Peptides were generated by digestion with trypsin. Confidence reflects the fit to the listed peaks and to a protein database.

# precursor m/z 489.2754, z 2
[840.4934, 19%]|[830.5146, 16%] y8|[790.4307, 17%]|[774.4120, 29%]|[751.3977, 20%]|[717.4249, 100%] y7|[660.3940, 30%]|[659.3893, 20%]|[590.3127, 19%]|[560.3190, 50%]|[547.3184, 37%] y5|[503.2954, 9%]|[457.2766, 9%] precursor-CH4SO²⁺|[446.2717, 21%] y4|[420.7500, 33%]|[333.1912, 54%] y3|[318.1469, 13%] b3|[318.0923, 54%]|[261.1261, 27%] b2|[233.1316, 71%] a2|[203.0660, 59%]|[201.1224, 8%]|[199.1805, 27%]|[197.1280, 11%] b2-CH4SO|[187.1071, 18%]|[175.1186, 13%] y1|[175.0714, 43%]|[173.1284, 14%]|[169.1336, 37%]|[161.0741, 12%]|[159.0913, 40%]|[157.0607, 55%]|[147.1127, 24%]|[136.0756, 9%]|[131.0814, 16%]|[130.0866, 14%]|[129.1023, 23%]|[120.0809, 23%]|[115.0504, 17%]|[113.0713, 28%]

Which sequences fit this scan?
M(ox)LGLTLASR, 99%
Looks chimeric with: SDDVGGLWK, charge 2, m/z 488.74; its peaks: y1 = 147.1127 | b2 = 203.0660 | b3 = 318.0923 | y4 = 503.2954 | y5 = 560.3190 | y6 = 659.3893 | y7 = 774.4120